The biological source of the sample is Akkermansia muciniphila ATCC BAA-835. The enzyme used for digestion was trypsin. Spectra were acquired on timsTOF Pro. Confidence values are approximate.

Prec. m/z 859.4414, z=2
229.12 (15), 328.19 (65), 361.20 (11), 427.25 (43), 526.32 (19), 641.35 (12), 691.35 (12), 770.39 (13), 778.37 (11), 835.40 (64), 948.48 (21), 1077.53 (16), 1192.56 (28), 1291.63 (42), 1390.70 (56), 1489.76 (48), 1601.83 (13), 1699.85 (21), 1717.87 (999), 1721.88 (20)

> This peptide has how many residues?
It contains 15 residues.

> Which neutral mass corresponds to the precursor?
The neutral mass is 1716.868 Da, from (m/z − 1.00728) × 2.

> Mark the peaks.
361.20: y2 +WR
691.35: y5 +SDK
778.37: y6 +S
835.40: y7 +G
948.48: y8 +L
1077.53: y9 +E
1192.56: y10 +D
1291.63: y11 +V
1390.70: y12 +V
1489.76: y13 +V
229.12: b2 +DL
328.19: b3 +V
427.25: b4 +V
526.32: b5 +V
641.35: b6 +D
770.39: b7 +E
1717.87: precursor

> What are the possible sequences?
DLVVVDELGSSDKWR (almost certain)

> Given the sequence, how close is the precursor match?
The deviation from the calculated m/z of 859.4414 is 0.0 ppm.

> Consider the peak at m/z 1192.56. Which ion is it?
What appears at m/z 1192.56 is y10, namely the last 10 residues (DELGSSDKWR), charge 1+.

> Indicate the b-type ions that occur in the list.
b2, b3, b4, b5, b6 and b7.